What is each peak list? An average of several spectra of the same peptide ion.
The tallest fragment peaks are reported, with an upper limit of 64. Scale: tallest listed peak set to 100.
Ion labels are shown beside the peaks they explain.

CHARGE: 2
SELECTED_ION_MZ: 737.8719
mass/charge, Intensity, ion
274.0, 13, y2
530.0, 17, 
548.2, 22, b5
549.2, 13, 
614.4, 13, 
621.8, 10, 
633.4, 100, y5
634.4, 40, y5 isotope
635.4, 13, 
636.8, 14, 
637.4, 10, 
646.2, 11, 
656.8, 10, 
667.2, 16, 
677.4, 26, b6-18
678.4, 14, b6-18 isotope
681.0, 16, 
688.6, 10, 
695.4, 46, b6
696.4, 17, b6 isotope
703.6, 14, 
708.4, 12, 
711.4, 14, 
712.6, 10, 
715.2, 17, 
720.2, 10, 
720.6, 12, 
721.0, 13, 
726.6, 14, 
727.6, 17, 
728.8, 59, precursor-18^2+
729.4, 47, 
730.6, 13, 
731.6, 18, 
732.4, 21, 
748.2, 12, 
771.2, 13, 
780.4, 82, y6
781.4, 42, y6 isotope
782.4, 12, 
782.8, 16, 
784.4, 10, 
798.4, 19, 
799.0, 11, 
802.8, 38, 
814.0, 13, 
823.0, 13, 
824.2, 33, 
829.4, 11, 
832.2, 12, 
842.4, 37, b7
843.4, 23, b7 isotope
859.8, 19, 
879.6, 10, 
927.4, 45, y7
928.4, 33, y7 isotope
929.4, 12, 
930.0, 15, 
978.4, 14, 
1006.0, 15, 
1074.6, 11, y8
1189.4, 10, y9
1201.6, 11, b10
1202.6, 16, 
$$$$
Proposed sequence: ALTDFFFPFDVR
Posterior probability: 99%
Could also be: none
Chemical formula: C73H99N15O18
Calculated mass: 1473.7293 Da
Intensity explained: 47%
Bond coverage: 6 of 11

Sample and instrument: Material from Danio rerio was analysed. For these spectra the fragmentation method was CID. The fragment scans are low resolution (about ±0.5 m/z).